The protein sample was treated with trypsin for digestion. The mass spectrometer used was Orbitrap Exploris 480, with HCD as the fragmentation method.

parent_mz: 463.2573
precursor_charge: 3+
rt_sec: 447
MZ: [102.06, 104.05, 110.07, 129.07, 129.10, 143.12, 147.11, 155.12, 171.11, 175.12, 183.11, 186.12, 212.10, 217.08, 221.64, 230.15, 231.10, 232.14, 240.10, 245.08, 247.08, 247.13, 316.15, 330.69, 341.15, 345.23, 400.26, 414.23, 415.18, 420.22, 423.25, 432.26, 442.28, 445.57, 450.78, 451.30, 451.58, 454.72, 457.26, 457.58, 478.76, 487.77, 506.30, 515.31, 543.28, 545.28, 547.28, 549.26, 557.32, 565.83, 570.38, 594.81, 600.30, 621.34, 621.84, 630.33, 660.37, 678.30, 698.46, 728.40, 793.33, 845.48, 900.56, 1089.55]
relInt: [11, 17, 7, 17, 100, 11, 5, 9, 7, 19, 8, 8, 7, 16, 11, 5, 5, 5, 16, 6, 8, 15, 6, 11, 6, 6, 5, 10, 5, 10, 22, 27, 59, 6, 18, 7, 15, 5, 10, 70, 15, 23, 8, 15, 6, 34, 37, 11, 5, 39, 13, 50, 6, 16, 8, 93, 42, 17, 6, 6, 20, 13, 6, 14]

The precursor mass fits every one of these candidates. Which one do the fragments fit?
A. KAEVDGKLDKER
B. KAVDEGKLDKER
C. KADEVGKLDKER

Best fit: B

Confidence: secure
Fragment annotation:
imm E: 102.06
AV-CO internal: 143.12
AV internal: 171.11
y1: 175.12
b2-NH3: 183.11
GK internal: 186.12
DE-CO internal: 217.08
DE internal: 245.08
y5++: 330.69
b4: 414.23
AVDE internal: 415.18
y7++: 423.25
y3: 432.26
precursor-H2O+++: 457.26
precursor-NH3+++: 457.58
b9++: 478.76
y8++: 487.77
b5: 543.28
y9++: 545.28
y4: 547.28
y10++: 594.81
b6: 600.30
y11++: 630.33
y5: 660.37
b7: 728.40
y7: 845.48
y9: 1089.55